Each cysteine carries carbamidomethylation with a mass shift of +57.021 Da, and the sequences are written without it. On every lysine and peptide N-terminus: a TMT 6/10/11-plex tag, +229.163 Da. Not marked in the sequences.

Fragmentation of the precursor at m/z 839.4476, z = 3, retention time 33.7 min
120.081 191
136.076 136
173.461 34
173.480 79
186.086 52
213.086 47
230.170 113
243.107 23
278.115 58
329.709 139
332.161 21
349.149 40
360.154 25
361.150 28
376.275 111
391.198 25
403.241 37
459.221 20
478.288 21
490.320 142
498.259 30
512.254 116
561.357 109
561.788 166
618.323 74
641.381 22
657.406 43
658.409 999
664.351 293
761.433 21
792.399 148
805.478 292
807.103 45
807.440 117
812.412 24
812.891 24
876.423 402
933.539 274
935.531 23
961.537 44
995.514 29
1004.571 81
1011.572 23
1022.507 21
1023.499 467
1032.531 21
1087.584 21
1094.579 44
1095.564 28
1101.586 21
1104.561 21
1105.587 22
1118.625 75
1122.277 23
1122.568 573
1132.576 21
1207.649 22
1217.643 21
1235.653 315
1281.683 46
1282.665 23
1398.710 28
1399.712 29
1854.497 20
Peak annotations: 120.08 -> immonium F | 136.08 -> immonium Y | 186.09 -> int NA | 213.09 -> int PD | 230.17 -> intact tag | 243.11 -> int NAG | 278.12 -> int YN | 329.71 -> y_4^2+ | 349.15 -> int YNA | 360.15 -> int PDF | 376.28 -> y_1 | 391.20 -> int IYN | 403.24 -> y_5^2+ | 459.22 -> int PDFV | 478.29 -> b_2 | 490.32 -> y_2 | 561.36 -> y_3 | 641.38 -> y_4-NH3 | 658.41 -> y_4 | 664.35 -> b_4 | 805.48 -> y_5 | 876.42 -> b_6 | 933.54 -> y_7 | 1004.57 -> y_8 | 1023.50 -> b_7 | 1094.58 -> a_8 | 1101.59 -> y_9-NH3 | 1104.56 -> b_8-H2O | 1118.63 -> y_9 | 1122.57 -> b_8 | 1207.65 -> a_9 | 1217.64 -> b_9-H2O | 1235.65 -> b_9 | 1281.68 -> y_10 | 1398.71 -> b_10 | 1399.71 -> b_10 iso1
Ranked matches:
  TFGEPDFVIYNAGAFPANK (99%)
Calculated monoisotopic mass: 2515.3153 Da; Mass error: +2.2 ppm; Intensity explained: 80%; Cleavages seen: 14 of 18; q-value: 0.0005; Organism: Chlamydomonas reinhardtii; Residues the ladder does not order: T1-F2, G3-E4, P5-D6, G13-A14

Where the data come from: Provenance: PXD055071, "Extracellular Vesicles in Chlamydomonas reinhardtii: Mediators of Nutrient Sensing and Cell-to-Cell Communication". The sample analysed here came from Chlamydomonas reinhardtii. Conditions of this sample: material: extracellular vesicles from culture medium. Cleavage enzyme: trypsin. Instrument used: Orbitrap Fusion. Fragmentation used: HCD.